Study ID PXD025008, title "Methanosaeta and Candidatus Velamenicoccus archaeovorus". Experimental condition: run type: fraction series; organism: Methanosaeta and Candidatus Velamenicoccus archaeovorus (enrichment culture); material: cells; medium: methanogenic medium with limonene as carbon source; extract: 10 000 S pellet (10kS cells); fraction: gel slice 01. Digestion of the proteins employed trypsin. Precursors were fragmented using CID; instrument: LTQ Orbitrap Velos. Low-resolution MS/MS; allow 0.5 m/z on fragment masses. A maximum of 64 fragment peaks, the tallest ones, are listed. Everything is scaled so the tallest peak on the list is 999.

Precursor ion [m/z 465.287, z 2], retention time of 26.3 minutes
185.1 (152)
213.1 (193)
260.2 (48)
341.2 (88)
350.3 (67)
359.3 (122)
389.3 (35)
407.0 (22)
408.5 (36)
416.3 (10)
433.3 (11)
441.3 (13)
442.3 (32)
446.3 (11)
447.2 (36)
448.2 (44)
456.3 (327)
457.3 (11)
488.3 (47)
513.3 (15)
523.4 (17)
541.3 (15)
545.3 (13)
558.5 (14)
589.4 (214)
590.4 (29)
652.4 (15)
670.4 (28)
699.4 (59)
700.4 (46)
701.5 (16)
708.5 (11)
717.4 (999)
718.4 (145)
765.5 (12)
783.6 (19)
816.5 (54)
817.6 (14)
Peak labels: y2 +LK = 260.2, y3 +E = 389.3, y4 +V = 488.3, y5 +T = 589.4, y6 +Q = 717.4, y6++ = 359.3, y7 +V = 816.5, b2 +IV = 213.1, b3 +Q = 341.2, b4 +T = 442.3, b5 +V = 541.3, b6 +E = 670.4, y6-H2O = 699.4, y6-H2O++ = 350.3, a2 = 185.1, precursor-H2O++ = 456.3, y5 13C = 590.4, y6 13C = 718.4, y7 13C = 817.6
Leading candidate: IVQTVELK - confident
Modifications: none; Formula: C42H76N10O13; Monoisotopic mass: 928.5593 Da; Share of listed intensity explained: 88%; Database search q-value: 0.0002; Observed mass: 928.559 Da; Residues the ladder does not order: L7-K8